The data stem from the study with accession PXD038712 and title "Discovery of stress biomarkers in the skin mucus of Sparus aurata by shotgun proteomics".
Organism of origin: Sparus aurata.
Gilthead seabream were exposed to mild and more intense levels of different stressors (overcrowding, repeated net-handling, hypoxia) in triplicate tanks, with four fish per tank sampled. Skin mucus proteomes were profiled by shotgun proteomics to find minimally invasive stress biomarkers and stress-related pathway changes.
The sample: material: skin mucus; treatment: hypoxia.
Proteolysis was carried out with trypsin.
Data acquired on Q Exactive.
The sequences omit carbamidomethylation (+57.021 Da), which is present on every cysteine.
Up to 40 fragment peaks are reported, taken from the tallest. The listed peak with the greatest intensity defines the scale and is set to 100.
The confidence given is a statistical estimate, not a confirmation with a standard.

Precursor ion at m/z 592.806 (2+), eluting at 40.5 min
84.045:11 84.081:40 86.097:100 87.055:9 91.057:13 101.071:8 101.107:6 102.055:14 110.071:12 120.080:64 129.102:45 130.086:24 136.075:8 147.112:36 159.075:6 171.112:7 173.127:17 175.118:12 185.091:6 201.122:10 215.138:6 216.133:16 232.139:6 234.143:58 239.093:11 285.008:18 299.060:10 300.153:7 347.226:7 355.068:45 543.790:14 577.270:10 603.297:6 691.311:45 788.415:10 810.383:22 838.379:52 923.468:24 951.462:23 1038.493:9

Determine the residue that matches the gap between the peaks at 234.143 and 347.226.
A gap of 113.083 fits leucine or isoleucine (L/I), residue mass 113.084.

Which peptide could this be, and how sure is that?
RQYENFISK - 99%

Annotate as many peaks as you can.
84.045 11 immonium E-H2O
84.081 40 immonium K-NH3
86.097 100 immonium L/I
87.055 9 immonium N
91.057 13 ?
101.071 8 immonium Q
101.107 6 immonium K
102.055 14 immonium E
110.071 12 ?
120.080 64 immonium F
129.102 45 y1-H2O
130.086 24 y1-NH3
136.075 8 immonium Y
147.112 36 y1
159.075 6 ?
171.112 7 ?
173.127 17 IS-CO internal
175.118 12 ?
185.091 6 ?
201.122 10 IS internal
215.138 6 ?
216.133 16 y2-H2O
232.139 6 ?
234.143 58 y2
239.093 11 ?
285.008 18 ?
299.060 10 ?
300.153 7 ?
347.226 7 y3
355.068 45 ?
543.790 14 ?
577.270 10 b4
603.297 6 ?
691.311 45 b5
788.415 10 ?
810.383 22 a6
838.379 52 b6
923.468 24 a7
951.462 23 b7
1038.493 9 b8

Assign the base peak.
m/z 86.097 represents immonium L/I, namely the immonium ion of leucine or isoleucine.

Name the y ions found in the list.
y1, y2 and y3.